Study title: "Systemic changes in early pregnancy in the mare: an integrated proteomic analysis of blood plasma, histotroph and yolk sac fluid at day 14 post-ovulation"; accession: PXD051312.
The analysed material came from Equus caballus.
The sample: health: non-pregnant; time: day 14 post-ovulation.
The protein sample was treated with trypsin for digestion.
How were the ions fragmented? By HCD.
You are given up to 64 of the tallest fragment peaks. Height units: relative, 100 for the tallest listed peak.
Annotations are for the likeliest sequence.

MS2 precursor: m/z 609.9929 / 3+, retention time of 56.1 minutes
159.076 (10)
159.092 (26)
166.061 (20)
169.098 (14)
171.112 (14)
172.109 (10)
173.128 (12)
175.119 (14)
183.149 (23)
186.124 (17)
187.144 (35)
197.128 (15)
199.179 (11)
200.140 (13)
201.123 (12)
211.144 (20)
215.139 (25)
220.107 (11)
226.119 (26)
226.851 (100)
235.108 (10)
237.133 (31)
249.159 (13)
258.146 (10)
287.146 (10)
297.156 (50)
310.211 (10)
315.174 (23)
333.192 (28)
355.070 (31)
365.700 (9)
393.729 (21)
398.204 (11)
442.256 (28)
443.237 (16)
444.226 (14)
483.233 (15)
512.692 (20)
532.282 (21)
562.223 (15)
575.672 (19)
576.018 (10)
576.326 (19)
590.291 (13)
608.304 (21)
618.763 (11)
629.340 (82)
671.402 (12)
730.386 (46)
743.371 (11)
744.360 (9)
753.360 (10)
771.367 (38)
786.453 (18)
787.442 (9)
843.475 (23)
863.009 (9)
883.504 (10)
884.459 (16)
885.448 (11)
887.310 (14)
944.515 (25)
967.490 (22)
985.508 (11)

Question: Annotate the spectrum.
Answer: y2 +WK (333.192) | y4 +AQ (532.282) | y5 +P (629.340) | y5 2+ (315.174) | y6 +T (730.386) | y6 2+ (365.700) | y7 +L (843.475) | y8 +T (944.515) | b6 (608.304) | b7 +Y (771.367) | b8 +L (884.459) | b9 +T (985.508) | y3-H2O (443.237) | y3-NH3 (444.226) | b6-H2O (590.291) | b7-H2O (753.360) | b9-H2O (967.490) | a7 (743.371) | PAQ internal (297.156) | TPAQ internal (398.204) | PAQW internal (483.233) | Imm-W (159.092)

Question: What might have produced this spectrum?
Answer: KYAASSYLTLTPAQWK (0.99)

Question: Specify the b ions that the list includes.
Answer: b6, b7, b8 and b9.

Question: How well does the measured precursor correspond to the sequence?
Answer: Computed m/z 609.9928, giving +0.1 ppm error.

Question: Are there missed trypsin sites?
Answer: 1; cleavage was missed after K1.